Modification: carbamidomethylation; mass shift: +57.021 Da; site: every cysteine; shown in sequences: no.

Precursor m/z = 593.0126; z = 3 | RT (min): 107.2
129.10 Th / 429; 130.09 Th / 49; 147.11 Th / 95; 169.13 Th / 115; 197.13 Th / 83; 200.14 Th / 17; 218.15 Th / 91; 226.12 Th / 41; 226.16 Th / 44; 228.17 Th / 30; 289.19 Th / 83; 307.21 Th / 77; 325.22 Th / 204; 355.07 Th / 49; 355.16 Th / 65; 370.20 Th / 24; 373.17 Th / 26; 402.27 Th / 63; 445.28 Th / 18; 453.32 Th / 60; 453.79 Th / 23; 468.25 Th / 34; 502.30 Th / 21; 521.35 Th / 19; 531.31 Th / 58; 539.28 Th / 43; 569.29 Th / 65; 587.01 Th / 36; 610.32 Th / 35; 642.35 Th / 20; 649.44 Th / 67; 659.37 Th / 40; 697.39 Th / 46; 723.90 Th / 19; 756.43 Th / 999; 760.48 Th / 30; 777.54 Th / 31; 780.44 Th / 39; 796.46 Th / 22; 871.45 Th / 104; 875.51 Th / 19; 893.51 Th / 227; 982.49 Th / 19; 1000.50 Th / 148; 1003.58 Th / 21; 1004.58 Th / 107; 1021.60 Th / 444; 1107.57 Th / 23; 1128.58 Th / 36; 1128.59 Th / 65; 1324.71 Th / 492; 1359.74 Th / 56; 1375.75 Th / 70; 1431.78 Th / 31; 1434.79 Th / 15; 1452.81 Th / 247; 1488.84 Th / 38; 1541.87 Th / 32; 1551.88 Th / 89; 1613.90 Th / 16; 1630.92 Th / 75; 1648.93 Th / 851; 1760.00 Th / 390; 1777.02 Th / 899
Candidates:
  KPVKPVKEDPQELAAK (99%)
PTMs: none | Elemental formula: C80H137N21O24 | Theoretical neutral mass: 1776.0145 Da | Error: +0.8 ppm | Matched intensity: 88% | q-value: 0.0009 | Observed mass: 1776.016 Da | Order taken from the database: P5-V6
Labelled peaks: [(129.10, "y1-H2O"), (130.09, "y1-NH3"), (147.11, "y1"), (169.13, "int(PV-CO)"), (197.13, "int(PV)"), (200.14, "y2-H2O"), (218.15, "y2"), (226.12, "int(PQ)"), (226.16, "b2"), (228.17, "int(VK)"), (289.19, "y3"), (307.21, "b3-H2O"), (325.22, "b3"), (355.16, "int(PQE)"), (370.20, "y7-NH3^2"), (373.17, "int(KED)"), (402.27, "y4"), (445.28, "b8-NH3^2"), (453.32, "b4"), (453.79, "b8^2"), (468.25, "int(PQEL)"), (502.30, "b9-H2O^2"), (521.35, "int(PVKPV)"), (531.31, "y5"), (539.28, "int(PQELA)"), (569.29, "int(PVKED)"), (587.01, "prec-H2O^3"), (610.32, "int(PQELAA)"), (642.35, "y6-NH3"), (649.44, "b6"), (659.37, "y6"), (756.43, "y7"), (777.54, "b7"), (780.44, "b14^2"), (871.45, "y8"), (982.49, "y9-H2O"), (1000.50, "y9"), (1004.58, "b9-NH3"), (1021.60, "b9"), (1128.59, "y10"), (1324.71, "y12"), (1375.75, "b12"), (1434.79, "y13-H2O"), (1452.81, "y13"), (1488.84, "b13"), (1541.87, "b14-H2O"), (1551.88, "y14"), (1613.90, "b15-NH3"), (1630.92, "b15"), (1648.93, "y15"), (1777.02, "prec")]

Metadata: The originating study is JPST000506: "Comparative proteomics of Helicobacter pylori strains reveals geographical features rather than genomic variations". Conditions of this sample: organism: Helicobacter pylori. The digestion used trypsin.